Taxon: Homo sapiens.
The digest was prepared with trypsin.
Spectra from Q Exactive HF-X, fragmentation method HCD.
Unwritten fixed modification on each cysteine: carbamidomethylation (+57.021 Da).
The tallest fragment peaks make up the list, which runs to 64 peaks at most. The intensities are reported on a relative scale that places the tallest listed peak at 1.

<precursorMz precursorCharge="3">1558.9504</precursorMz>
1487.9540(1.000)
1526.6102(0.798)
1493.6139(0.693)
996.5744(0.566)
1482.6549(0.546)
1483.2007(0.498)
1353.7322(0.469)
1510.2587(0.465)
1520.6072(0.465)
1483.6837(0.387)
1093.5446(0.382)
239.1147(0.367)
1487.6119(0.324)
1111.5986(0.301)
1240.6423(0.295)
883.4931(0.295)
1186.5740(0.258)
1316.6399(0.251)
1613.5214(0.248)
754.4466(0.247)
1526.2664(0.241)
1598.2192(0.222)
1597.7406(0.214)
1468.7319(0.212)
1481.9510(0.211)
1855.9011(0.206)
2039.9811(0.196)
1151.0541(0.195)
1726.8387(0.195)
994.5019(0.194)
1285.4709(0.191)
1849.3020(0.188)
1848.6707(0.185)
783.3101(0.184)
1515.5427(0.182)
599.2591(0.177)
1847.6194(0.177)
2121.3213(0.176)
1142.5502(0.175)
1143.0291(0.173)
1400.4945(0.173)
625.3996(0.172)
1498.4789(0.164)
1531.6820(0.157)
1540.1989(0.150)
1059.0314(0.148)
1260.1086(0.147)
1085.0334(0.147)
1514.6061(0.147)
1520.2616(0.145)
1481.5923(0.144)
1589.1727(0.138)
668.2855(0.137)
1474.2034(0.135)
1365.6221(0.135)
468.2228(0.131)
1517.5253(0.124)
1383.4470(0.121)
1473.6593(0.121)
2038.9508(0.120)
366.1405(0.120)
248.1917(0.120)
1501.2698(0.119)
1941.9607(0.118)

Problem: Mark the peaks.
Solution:
248.1917 y2 +PK[Label:2H(4)]
625.3996 y5 +NTR[Label:13C(6)]
754.4466 y6 +E
883.4931 y7 +E
996.5744 y8 +I
1111.5986 y9 +D
1240.6423 y10 +E
1353.7322 y11 +I
1468.7319 y12 +D
1726.8387 y14 +EE
1855.9011 y15 +E
994.5019 y16++ +K[Label:2H(4)]
1059.0314 y17++ +E
1365.6221 y22++
1531.6820 y25++ +GCD
1589.1727 y26++ +D
239.1147 b2 +HT
468.2228 b4 +TQ
599.2591 b5 +M
1383.4470 b11
1498.4789 b12 +D
1613.5214 b13 +D
1093.5446 y18-H3PO4++
1151.0541 y19-H3PO4++
1186.5740 y20-H3PO4++
1260.1086 y21-H3PO4++
1316.6399 y22-H3PO4++
1540.1989 y26-H3PO4++
1597.7406 y27-H3PO4++
668.2855 b6-H3PO4
783.3101 b7-H3PO4
1285.4709 b11-H3PO4
1400.4945 b12-H3PO4
1515.5427 b13-H3PO4
1847.6194 b16-H3PO4
1526.2664 prec-H3PO4+++
1526.6102 prec-H3PO4+++ isotope

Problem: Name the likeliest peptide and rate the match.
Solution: HTTQMS[Phospho]DEEEDDDGCDLFADS[Phospho]EK[Label:2H(4)]EEEDIEDIEENTR[Label:13C(6)]PK[Label:2H(4)] (confidence 98%)

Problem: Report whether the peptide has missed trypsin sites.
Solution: No, none.

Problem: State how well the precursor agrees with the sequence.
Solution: Against the calculated m/z of 1558.9462, the error is +2.7 ppm.

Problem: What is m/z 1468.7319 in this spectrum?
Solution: m/z 1468.7319 corresponds to y12, i.e. the last 12 residues (DIEDIEENTRPK), charge 1+.

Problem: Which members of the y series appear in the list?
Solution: y2, y5, y6, y7, y8, y9, y10, y11, y12, y14, y15, y16, y17, y22, y25 and y26.